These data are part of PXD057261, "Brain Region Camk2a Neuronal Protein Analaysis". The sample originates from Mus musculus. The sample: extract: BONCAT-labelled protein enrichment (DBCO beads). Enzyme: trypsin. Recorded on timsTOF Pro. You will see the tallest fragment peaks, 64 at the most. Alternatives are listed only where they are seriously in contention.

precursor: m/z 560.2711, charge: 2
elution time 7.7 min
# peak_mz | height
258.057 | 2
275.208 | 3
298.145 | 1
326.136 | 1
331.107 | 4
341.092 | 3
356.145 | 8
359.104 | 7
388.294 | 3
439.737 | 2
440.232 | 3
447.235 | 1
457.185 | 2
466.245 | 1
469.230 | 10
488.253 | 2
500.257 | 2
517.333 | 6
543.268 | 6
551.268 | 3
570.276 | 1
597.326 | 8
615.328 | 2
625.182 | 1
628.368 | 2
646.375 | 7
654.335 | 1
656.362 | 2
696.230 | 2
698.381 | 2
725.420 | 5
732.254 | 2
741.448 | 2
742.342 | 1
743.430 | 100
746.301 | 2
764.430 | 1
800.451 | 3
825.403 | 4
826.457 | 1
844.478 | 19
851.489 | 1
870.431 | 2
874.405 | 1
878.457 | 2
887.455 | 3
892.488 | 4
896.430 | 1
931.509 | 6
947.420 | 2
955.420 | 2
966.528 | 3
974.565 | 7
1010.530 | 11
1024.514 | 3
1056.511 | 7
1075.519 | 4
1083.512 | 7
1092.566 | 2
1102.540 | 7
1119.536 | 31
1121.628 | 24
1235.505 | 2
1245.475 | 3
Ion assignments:
y2 +KK 275.208
y3 +I 388.294
y4 +E 517.333
y5 +E 646.375
y6 +P 743.430
y7 +T 844.478
y8 +S 931.509
b6 732.254
y5-H2O 628.368
y6-H2O 725.420
y7-H2O 826.457
b2-H2O 258.057
b3-H2O 359.104
b8-H2O 955.420
p-H2O²⁺ 551.268
p 1119.536
internal-PEE 356.145
internal-PEEI 469.230
internal-PEEIK 597.326
Top candidate: [+27.9949]-C[+57.0215]STPEEIKK [90%]
Modified residues: formylation on the N-terminus and carbamidomethylation on C1 | Molecular formula: C46H78N12O18S | Explained intensity: 60% | Protein: Destrin (Dstn, Q9R0P5) | Residues: 23-31 | Species: Mus musculus | Neutral mass: 1118.528 Da | Residues the ladder does not order: none